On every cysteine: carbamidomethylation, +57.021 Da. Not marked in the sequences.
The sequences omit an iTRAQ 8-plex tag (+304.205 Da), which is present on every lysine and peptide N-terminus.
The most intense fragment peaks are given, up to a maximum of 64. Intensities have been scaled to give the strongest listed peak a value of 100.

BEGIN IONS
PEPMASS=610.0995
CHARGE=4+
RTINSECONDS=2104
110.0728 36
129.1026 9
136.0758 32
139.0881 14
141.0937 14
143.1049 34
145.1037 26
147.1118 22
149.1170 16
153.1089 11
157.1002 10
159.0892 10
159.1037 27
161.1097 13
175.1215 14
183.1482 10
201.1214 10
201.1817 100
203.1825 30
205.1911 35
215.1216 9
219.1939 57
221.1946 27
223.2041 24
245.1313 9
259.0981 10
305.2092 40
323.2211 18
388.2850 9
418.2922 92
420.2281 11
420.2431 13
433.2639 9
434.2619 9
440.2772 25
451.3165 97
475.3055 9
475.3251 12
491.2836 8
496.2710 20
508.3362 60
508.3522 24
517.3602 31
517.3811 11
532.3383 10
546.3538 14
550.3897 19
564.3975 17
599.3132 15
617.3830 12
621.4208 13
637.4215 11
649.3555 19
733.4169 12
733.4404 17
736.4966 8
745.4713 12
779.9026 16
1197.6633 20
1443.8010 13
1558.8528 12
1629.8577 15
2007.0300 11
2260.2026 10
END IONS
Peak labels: {"cleaved tag": 305.2092, "y5++": 440.2772, "y1": 451.3165, "b3-H2O++": 475.3055, "y2": 564.3975, "b8++": 779.9026, "b5": 1197.6633, "b7": 1443.8010, "b9": 1629.8577}
Candidate sequences:
* KETDDVFDALMLK (0.80)
* another sequence or form (0.20)
Measured neutral mass: 2436.369 Da

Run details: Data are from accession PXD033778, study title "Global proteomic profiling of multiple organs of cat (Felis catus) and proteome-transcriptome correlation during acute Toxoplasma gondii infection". The sample was sourced from Felis catus. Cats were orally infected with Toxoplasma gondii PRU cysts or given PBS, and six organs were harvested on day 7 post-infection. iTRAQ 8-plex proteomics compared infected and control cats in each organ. The enzyme used for digestion was trypsin. Source instrument: TripleTOF 5600.